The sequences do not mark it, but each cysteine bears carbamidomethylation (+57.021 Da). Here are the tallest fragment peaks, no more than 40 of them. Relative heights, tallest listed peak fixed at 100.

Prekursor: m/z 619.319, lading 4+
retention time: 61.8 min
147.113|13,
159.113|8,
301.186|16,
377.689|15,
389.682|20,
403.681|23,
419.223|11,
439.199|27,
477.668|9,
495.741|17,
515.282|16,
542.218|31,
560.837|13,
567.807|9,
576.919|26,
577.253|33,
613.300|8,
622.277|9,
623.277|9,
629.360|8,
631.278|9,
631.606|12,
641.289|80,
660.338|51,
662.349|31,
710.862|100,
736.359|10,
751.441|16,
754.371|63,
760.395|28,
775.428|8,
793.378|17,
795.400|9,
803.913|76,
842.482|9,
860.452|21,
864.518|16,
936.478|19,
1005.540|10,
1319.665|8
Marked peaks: 710.862 -> y13 2+; 641.289 -> b6; 803.913 -> y15 2+; 754.371 -> b7; 660.338 -> y12 2+; 542.218 -> b5; 760.395 -> y14 2+; 860.452 -> y16 2+; 936.478 -> b9-H2O; 515.282 -> y5-NH3; 377.689 -> b7 2+; 147.113 -> y1; 419.223 -> y4; 1005.540 -> y9; 736.359 -> b7-H2O; 842.482 -> y8; 795.400 -> y15-NH3 2+; 623.277 -> b6-H2O; 1319.665 -> y12; 629.360 -> y6
Ranking:
1. HSSTEVLLSVTGEQYGRPISGQK at M+1: 90%
Molecular formula: C106H173N31O37
Intensity explained: 64%
Protein: Stromal cell-derived factor 2 (SDF2, Q99470)
Taxon: Homo sapiens
Observed mass: 2473.247 Da (M+1 peak)
Stretches of unproven order: H1-E5, G12-Q14, G16-R17, P18-I19, S20-Q22

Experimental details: The material is from Homo sapiens. Enzyme used for proteolysis: trypsin. Fragmentation type: HCD.